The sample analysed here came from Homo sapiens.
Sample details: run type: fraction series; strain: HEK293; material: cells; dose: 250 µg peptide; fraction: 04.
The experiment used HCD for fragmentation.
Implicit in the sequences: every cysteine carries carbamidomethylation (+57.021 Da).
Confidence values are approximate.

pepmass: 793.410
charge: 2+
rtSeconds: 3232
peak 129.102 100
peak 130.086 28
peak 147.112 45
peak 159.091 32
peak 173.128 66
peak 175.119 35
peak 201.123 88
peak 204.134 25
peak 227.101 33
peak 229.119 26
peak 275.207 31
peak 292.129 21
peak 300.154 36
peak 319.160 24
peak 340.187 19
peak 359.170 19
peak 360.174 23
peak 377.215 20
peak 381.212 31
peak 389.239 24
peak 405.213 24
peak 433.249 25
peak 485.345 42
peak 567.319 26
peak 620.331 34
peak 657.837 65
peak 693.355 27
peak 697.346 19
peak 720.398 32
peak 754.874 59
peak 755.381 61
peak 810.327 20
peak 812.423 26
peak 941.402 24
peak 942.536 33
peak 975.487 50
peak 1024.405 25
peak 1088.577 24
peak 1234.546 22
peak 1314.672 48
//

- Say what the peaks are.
  129.102 = y1-H2O, 130.086 = y1-NH3, 147.112 = y1, 173.128 = a2, 201.123 = b2, 275.207 = y2, 340.187 = int(PEI), 657.837 = y11^2, 693.355 = y12^2, 812.423 = y7, 975.487 = y8, 1088.577 = y9, 1314.672 = y11

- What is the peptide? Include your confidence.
  SIAPEIYGHEDVKK (prob. 0.99)

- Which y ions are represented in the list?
  y1, y2, y7, y8, y9, y11 and y12.

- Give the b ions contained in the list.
  b2.

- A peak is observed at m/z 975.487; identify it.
  Peak at m/z 975.487, assigned y8: the last 8 residues (YGHEDVKK), charge 1+.

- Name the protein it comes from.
  DNA replication licensing factor MCM7 (MCM7, P33993), residues 339 to 352.